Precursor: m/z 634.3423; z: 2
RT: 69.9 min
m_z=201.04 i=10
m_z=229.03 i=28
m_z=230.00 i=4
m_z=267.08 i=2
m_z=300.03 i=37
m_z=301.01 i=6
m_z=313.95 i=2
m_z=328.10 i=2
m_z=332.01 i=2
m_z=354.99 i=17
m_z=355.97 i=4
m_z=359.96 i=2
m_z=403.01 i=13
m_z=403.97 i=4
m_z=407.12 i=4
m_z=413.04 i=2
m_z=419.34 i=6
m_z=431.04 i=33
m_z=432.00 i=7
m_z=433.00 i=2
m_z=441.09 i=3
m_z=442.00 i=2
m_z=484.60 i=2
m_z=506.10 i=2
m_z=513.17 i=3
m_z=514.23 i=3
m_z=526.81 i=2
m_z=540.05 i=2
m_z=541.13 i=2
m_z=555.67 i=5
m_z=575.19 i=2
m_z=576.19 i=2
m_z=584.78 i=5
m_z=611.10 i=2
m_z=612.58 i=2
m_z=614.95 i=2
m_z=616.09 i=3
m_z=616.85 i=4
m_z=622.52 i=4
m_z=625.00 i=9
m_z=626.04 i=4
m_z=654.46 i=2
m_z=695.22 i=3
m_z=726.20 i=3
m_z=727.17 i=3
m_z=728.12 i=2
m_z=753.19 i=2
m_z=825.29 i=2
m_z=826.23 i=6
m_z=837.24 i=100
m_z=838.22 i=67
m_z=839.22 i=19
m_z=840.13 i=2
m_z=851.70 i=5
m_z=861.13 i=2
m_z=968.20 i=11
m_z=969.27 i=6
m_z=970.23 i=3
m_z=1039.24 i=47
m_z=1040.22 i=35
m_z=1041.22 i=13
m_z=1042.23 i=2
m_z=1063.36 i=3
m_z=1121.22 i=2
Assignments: {"407.12": "y3 +FLK", "837.24": "y7", "968.20": "y8 +M", "1039.24": "y9 +A", "584.78": "y10^2 +E", "229.03": "b2 +VE", "300.03": "b3 +A", "431.04": "b4 +M", "1121.22": "b10", "201.04": "a2", "403.01": "a4", "625.00": "prec-18^2", "432.00": "b4 13C", "838.22": "y7 13C", "969.27": "y8 13C", "1040.22": "y9 13C"}
Assignment: VEAMPSFVFLK - 99%
Modified residues: none
Chemical formula: C61H94N12O15S
Calculated mass: 1266.6682 Da
Mass error: +1.4 ppm
Explained intensity: 70%
Precursor neutral mass: 1266.670 Da
Order not fixed by the main ion series: P5-V8, F9-L10

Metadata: Protease used: trypsin. Fragmentation mode: CID. Fragment m/z values are accurate only to about 0.5.